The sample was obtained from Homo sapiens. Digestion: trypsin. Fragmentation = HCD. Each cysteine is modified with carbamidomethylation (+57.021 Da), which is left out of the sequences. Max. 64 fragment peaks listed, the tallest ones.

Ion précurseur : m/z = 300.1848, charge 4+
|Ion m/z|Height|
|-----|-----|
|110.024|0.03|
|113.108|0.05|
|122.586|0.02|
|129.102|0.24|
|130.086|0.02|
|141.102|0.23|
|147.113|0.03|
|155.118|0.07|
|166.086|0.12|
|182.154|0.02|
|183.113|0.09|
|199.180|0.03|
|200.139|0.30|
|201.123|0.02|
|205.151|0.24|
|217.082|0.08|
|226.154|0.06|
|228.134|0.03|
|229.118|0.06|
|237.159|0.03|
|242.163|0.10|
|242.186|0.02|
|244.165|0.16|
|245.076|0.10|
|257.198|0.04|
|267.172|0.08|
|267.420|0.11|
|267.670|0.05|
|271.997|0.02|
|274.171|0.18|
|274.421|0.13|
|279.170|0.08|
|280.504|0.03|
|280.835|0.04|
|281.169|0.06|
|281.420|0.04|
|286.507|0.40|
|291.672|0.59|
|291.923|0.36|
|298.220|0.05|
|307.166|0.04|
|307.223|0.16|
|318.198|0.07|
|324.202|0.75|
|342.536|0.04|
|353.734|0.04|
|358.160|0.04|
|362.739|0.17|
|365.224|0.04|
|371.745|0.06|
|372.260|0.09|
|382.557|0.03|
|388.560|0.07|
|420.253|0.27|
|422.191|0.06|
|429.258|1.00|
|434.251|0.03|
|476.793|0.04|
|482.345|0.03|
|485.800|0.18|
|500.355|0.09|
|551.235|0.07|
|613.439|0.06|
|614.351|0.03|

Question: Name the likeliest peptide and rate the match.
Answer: NILDEIKKPK - 99%

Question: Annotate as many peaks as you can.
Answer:
y7(2+) 429.258
y8(3+) 324.202
y7(3+) 286.507
a2 200.139
y7-18(2+) 420.253
y1-18 129.102
y5(3+) 205.151
y8(2+) 485.800
y6-18(2+) 362.739
y2 244.165
y5(2+) 307.223
int DE 245.076
y3 372.260
y4 500.355
int DE-28 217.082
y2-18 226.154
y5 613.439
y6(2+) 371.745
int LD 229.118
y8-18(2+) 476.793
int LDE 358.160
int KK 257.198
b2 228.134
y1 147.113
y4-18 482.345
int LD-28 201.123
y2(2+) 122.586
y1-17 130.086
int IK 242.186

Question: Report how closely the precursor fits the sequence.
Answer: The error is -2.3 ppm relative to the theoretical m/z of 300.1855.

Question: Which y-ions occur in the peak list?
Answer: y1, y2, y3, y4, y5, y6, y7 and y8.

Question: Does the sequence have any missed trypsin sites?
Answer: 1 missed, following K7.